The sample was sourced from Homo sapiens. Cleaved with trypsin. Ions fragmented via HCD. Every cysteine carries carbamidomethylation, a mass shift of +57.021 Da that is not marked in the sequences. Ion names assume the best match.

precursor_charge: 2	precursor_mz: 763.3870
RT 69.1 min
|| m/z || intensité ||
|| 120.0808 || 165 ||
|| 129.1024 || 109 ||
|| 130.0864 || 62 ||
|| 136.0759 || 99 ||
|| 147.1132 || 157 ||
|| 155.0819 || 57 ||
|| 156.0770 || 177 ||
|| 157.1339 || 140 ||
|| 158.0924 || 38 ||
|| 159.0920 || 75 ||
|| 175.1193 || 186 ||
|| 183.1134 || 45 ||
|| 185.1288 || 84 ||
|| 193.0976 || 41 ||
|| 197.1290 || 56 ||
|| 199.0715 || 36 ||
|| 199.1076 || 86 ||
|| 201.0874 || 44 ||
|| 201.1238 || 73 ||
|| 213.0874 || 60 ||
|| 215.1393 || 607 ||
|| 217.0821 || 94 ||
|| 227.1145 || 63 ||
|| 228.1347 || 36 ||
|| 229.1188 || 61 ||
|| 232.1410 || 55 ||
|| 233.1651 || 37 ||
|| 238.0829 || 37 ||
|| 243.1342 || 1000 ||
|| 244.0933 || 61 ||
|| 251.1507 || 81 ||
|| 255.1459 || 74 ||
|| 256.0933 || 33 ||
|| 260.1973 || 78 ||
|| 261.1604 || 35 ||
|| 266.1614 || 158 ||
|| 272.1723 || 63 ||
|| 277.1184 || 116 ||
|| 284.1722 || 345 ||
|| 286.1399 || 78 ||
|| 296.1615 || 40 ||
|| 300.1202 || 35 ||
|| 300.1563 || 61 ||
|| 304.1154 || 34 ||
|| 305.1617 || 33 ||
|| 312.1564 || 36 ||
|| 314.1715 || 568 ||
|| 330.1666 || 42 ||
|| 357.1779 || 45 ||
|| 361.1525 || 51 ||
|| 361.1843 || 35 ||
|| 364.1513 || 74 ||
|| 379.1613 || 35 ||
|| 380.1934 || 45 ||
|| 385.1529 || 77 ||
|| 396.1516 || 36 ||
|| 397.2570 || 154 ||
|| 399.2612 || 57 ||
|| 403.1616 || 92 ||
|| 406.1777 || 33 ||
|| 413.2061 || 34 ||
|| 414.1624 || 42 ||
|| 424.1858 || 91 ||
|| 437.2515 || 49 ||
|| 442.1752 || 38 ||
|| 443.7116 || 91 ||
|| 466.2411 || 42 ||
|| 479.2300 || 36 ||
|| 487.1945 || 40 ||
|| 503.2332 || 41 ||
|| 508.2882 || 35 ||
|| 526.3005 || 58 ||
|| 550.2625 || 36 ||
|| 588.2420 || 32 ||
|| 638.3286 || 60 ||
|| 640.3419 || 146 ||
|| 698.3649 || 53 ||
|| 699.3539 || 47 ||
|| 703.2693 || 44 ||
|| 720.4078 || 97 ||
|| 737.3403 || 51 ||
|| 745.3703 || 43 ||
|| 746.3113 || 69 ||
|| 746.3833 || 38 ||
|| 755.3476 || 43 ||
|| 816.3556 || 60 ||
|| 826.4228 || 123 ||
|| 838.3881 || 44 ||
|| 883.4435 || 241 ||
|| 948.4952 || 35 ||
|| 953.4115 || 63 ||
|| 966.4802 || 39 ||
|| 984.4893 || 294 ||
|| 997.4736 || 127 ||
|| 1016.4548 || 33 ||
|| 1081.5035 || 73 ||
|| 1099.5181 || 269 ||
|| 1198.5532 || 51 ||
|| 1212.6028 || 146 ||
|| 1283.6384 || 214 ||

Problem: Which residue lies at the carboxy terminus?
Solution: Lysine, written K.

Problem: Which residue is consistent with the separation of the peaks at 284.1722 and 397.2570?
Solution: It works out to 113.0848, which fits leucine or isoleucine (L/I) (residue mass 113.0841).

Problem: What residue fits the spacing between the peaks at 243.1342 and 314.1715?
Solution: The match is alanine (A): gap 71.0373, residue mass 71.0371.

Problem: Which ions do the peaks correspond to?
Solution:
m/z 147.1132: y1
m/z 284.1722: y2
m/z 397.2570: y3
m/z 526.3005: y4
m/z 640.3419: y5
m/z 826.4228: y6
m/z 883.4435: y7
m/z 984.4893: y8
m/z 1099.5181: y9
m/z 550.2625: y9^2+
m/z 1212.6028: y10
m/z 1283.6384: y11
m/z 243.1342: b2
m/z 314.1715: b3
m/z 129.1024: y1-H2O
m/z 130.0864: y1-NH3
m/z 266.1614: y2-H2O
m/z 508.2882: y4-H2O
m/z 966.4802: y8-H2O
m/z 1081.5035: y9-H2O
m/z 296.1615: b3-H2O
m/z 215.1393: a2
m/z 157.1339: int(AL-CO)
m/z 185.1288: int(AL)
m/z 199.0715: int(DT-H2O)
m/z 201.0874: int(Q(+0.98)A)
m/z 201.1238: int(LD-CO)
m/z 217.0821: int(DT)
m/z 229.1188: int(LD)
m/z 244.0933: int(NE)
m/z 251.1507: int(LH)
m/z 300.1563: int(ALD)
m/z 312.1564: int(LDT-H2O)
m/z 330.1666: int(LDT)
m/z 357.1779: int(NEL)
m/z 380.1934: int(ELH)
m/z 487.1945: int(GWNE)
m/z 159.0920: immonium W

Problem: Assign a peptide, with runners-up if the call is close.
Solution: LQ(+0.98)ALDTGWNELHK, secure, 99%

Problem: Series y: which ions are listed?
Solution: y1, y2, y3, y4, y5, y6, y7, y8, y9, y10 and y11.